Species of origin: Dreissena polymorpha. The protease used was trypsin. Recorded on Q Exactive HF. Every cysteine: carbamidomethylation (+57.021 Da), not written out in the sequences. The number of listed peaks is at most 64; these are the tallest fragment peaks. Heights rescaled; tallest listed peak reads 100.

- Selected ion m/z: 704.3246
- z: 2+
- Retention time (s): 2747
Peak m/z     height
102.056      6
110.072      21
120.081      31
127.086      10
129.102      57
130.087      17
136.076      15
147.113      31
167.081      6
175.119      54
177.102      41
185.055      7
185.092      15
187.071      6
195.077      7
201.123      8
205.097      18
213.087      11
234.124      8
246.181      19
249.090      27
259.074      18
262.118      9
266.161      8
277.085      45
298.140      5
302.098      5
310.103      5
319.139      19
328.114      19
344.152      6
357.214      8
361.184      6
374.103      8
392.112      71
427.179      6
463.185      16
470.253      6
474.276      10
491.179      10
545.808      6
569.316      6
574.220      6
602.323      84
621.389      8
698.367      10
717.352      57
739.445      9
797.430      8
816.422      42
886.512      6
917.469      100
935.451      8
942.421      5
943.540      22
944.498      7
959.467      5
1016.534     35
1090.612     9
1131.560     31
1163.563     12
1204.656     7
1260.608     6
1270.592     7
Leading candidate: M(ox)EDVTVDGALADR
Match confidence: 99%
Mass error: -0.1 ppm | Share of listed intensity explained: 57% | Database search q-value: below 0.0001 | Source protein: Annexin (DPMN_055249, A0A9D4HQH4) | Protein positions: 162-174 | Organism: Dreissena polymorpha | Observed mass: 1406.635 Da
Explained peaks: 102.06 imm(E), 175.12 y_1, 187.07 AD internal, 201.12 VT internal, 213.09 b_2-CH4SO, 249.09 a_2, 259.07 b_2-H2O, 277.09 b_2, 328.11 b_3-CH4SO, 344.15 y_3-NH3, 361.18 y_3, 374.10 b_3-H2O, 392.11 b_3, 427.18 b_4-CH4SO, 463.19 a_4, 491.18 b_4, 574.22 b_5-H2O, 602.32 y_6, 717.35 y_7, 816.42 y_8, 917.47 y_9, 1016.53 y_10, 1131.56 y_11, 1260.61 y_12
Likely interfering peptide: GFNFGFHKVEVK (2+, m/z 704.87): 147.11 y_1, 205.10 b_2, 246.18 y_2, 319.14 b_3, 739.45 y_6, 886.51 y_7, 935.45 b_8, 943.54 y_8, 1163.56 b_10